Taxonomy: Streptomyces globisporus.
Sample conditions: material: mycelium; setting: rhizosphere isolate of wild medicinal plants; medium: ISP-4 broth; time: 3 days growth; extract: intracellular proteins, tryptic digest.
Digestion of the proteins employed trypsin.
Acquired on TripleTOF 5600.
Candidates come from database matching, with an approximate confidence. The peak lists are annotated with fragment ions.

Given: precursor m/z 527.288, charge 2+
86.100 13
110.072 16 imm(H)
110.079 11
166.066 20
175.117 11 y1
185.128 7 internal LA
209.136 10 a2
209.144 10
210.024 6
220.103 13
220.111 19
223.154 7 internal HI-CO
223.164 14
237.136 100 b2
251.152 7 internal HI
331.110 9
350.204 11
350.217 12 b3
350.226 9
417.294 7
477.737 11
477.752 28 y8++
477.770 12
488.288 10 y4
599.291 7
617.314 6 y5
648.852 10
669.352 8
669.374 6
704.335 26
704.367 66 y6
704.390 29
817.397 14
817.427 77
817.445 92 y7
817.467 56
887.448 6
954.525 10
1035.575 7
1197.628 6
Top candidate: VHISELAER, firm
Mods: none
Formula: C45H76N14O15
Calculated mass: 1052.5615 Da
Explained intensity: 47%
Bond coverage: 6 of 8
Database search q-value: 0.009